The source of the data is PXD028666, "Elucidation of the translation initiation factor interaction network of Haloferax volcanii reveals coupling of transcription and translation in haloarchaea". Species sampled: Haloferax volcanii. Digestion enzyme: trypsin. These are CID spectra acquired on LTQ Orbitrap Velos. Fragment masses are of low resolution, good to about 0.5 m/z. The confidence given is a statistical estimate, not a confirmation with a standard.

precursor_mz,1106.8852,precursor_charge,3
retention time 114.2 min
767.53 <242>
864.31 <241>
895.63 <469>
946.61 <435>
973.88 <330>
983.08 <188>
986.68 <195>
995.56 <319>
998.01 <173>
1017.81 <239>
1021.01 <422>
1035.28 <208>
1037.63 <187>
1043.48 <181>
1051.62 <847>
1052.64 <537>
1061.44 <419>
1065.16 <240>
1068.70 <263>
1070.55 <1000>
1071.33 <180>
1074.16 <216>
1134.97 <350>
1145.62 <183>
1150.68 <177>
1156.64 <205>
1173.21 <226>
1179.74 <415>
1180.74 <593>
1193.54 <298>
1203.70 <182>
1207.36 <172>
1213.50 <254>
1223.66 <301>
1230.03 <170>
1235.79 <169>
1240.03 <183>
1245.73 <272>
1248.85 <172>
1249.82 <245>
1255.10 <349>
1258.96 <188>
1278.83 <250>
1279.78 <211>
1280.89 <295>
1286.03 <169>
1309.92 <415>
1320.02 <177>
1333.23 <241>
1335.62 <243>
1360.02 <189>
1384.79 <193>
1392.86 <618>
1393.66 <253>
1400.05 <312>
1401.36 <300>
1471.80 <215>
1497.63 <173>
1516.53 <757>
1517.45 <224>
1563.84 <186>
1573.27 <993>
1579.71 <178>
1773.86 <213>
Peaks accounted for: none
Interpretation: no peptide assigned